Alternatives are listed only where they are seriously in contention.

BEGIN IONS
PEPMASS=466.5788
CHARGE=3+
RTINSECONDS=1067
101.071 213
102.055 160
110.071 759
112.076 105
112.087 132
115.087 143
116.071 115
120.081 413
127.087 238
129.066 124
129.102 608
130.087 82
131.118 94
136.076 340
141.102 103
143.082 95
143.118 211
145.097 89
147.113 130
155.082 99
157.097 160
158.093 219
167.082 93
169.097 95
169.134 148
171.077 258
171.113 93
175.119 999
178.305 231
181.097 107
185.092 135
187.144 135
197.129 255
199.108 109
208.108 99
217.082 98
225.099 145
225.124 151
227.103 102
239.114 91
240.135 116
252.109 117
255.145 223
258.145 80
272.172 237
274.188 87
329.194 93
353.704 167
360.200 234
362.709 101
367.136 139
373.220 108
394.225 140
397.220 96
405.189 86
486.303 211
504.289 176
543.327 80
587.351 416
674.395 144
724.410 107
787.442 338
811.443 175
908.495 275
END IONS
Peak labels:
* 101.07 = Q immonium
* 110.07 = H immonium
* 112.09 = R-NH3 immonium
* 158.09 = y1-NH3
* 175.12 = y1
* 185.09 = b2-CH4SO
* 255.15 = y2-NH3
* 272.17 = y2
* 353.70 = y6-H2O^2+
* 362.71 = y6^2+
* 373.22 = y3
* 397.22 = y7-H2O^2+
* 486.30 = y4
* 587.35 = y5
* 724.41 = y6
* 811.44 = y7
* 908.50 = y8
Top candidate: M[+15.9949]TLQPSHTITPR [0.99]
Precursor error: +0.9 ppm | Explained intensity: 38% | Bond coverage: 8 of 11 | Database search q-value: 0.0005 | From protein: VWFD domain-containing protein (O3P69_005901, A0AAW0U7J7) | Protein positions: 1873-1884 | Taxon: Scylla paramamosain | Measured neutral mass: 1396.715 Da

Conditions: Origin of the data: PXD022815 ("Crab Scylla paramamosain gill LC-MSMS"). The sample was obtained from Scylla paramamosain. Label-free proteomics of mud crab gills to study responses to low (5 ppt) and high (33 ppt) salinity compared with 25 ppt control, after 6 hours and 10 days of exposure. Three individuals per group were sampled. The peptides result from digestion with trypsin. The peptide ions were fragmented by HCD; the mass spectrometer was Orbitrap Fusion Lumos.